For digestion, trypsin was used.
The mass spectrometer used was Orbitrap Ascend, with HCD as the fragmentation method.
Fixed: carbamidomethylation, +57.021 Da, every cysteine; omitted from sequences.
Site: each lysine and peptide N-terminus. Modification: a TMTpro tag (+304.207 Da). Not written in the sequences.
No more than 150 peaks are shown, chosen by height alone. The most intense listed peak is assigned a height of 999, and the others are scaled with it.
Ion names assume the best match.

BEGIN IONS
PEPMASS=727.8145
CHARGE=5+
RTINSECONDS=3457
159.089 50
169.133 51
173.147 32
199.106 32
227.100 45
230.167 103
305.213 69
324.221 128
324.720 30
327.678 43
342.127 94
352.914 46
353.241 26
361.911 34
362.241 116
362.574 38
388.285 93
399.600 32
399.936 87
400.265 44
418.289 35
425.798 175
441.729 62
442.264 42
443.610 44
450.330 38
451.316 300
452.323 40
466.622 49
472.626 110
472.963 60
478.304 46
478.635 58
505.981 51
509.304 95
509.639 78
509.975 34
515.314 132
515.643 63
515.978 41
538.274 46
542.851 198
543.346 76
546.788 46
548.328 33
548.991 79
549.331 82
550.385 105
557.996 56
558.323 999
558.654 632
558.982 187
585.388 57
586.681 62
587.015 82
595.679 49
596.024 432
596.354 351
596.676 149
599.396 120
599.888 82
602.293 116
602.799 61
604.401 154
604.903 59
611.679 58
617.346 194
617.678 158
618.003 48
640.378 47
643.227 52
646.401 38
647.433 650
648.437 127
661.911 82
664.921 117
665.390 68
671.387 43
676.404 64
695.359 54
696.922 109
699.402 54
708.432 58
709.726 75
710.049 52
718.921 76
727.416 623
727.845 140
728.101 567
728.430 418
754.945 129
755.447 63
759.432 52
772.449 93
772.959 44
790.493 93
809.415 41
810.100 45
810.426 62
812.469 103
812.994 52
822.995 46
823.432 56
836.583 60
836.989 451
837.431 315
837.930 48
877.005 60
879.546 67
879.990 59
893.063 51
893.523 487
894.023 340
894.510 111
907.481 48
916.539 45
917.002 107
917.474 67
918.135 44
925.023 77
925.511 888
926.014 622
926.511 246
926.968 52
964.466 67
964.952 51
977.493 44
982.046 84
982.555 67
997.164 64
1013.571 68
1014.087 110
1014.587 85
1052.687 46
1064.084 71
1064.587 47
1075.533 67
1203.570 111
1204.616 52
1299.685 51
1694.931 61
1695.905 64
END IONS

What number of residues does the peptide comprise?
Its length is 20 residues.

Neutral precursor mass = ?
Taking the proton mass 1.00728 off the m/z and then multiplying by 5 gives 3634.036 Da.

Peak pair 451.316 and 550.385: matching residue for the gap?
The gap comes to 99.069. The residue that fits is valine (V), residue mass 99.068.

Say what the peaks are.
y1 +K	451.316
y2 +V	550.385
y3 +P	647.433
y3 2+	324.221
y5 2+ +KQ	604.401
y6 2+ +D	661.911
y7 2+ +W	754.945
y8 2+ +D	812.469
y9 2+ +E	877.005
y10 2+ +P	925.511
y10 3+	617.346
y11 2+ +L	982.046
b1 +I	418.289
b2 2+ +K	425.798
b4 2+ +PH	542.851
b4 3+	362.241
b5 2+ +L	599.396
b5 3+	399.936
b6 2+ +M	664.921
b6 3+	443.610
b7 2+ +S	708.432
b7 3+	472.626
b8 2+ +Q	772.449
b8 3+	515.314
b9 2+ +E	836.989
b9 3+	558.323
b10 2+ +L	893.523
b10 3+	596.024
b12 3+ +PE	671.387
b13 2+ +D	1064.084
b13 3+	709.726
b15 3+ +WD	810.100
y10-NH3 2+	917.002
internal-PE-CO	199.106
internal-PE	227.100
internal-PED	342.127
internal-PEDWD	643.227
internal-PEDWDK	1075.533
imm W	159.089
intact tag	305.213
y3 2+ 13C	324.720
b4 3+ 13C	362.574
y1 13C	452.323
b7 3+ 13C	472.963
b9 3+ 13C	558.654
b10 3+ 13C	596.354
y5 2+ 13C	604.903
y10 3+ 13C	617.678
y3 13C	648.437
y7 2+ 13C	755.447
b10 2+ 13C	894.023
y10 2+ 13C	926.014
y10 2+ 13C2	926.511
y11 2+ 13C	982.555
b13 2+ 13C	1064.587

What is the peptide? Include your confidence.
IKPHLMSQELPEDWDKQPVK 99%

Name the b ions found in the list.
b1, b2, b4, b5, b6, b7, b8, b9, b10, b12, b13 and b15.

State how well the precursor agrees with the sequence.
That is an error of -9.3 ppm, since the calculated m/z is 727.8213.

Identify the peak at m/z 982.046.
The m/z 982.046 peak is y11 2+, meaning the last 11 residues (LPEDWDKQPVK), charge 2+.